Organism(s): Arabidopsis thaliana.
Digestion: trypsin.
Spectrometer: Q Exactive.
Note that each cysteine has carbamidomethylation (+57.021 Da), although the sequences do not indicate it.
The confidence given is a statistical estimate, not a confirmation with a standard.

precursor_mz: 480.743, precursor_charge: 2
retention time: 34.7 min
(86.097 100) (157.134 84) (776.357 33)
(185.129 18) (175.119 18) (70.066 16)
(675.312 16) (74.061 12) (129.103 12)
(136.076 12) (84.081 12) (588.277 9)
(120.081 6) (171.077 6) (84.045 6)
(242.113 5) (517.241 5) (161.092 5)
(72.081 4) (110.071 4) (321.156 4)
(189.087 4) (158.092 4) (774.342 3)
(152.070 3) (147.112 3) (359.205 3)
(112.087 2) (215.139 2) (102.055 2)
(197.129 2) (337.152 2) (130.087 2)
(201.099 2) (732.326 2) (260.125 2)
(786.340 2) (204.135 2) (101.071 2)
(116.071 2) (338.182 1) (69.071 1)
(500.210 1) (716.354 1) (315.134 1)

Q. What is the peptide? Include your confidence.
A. AITSSYYR
Confidence: near certain, 99%

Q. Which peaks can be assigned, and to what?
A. 86.097 [imm L/I], 157.134 [a2+], 776.357 [y6+], 185.129 [b2+], 175.119 [y1+], 675.312 [y5+], 74.061 [imm T], 136.076 [imm Y], 588.277 [y4+], 171.077 [internal TS-H2O], 161.092 [internal TS-CO], 321.156 [y2-NH3+], 189.087 [internal TS], 158.092 [y1-NH3+], 112.087 [imm R-NH3], 215.139 [internal IT], 197.129 [internal IT-H2O], 338.182 [y2+]

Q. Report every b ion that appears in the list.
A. b2.

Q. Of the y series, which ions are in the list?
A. y1, y2, y4, y5 and y6.

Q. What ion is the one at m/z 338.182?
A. mz=338.182; ion=y2+; description=the last 2 residues (YR), charge 1+

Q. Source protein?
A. Ras-related protein RABA6a (RABA6A, Q9C9U7), residues 77 to 84; number of other genes with the same peptide: 4.